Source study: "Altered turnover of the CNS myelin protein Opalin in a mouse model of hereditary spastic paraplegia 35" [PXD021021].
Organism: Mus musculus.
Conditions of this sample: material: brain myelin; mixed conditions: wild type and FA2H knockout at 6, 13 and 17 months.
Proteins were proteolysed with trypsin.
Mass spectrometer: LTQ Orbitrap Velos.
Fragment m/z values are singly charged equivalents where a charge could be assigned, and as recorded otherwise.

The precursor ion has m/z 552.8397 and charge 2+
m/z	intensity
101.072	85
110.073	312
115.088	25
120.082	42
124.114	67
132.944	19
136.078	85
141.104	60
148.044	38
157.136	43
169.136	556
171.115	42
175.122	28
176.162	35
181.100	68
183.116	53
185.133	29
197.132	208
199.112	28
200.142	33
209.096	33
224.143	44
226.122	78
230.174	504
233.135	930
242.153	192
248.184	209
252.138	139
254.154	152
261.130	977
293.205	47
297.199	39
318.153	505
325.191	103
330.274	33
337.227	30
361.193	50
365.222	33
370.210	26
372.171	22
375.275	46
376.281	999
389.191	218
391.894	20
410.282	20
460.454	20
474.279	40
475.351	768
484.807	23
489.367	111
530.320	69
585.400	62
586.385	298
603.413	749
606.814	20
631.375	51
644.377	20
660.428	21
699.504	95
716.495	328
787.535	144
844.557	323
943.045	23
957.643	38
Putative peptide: M(ox)LGAIQVK(tmt) - good
PTMs: oxidation on M1 and a TMT 6/10/11-plex tag on K8 | Molecular formula: C46[13C]4H90N11[15N]O13S | Calculated mass: 1103.6576 Da | Error: +6.6 ppm | Explained intensity: 74% | Cleavages seen: 7 of 7 | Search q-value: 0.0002 | From protein: Syntaxin-binding protein 6 (Stxbp6, Q3TYA4) | Protein positions: 19-26 | Precursor neutral mass: 1103.665 Da | Residues the ladder does not order: none
Peak annotations:
* 101.072 = Imm-Q
* 157.136 = int. AI-28
* 171.115 = int. LG
* 185.133 = int. AI
* 197.132 = b2-64
* 230.174 = tag ion
* 233.135 = a2
* 242.153 = int. IQ
* 254.154 = b3-64
* 261.130 = b2
* 318.153 = b3
* 325.191 = b4-64
* 361.193 = a4
* 376.281 = y1
* 389.191 = b4
* 475.351 = y2
* 585.400 = y3-18
* 586.385 = y3-17
* 603.413 = y3
* 716.495 = y4
* 787.535 = y5
* 844.557 = y6
* 957.643 = y7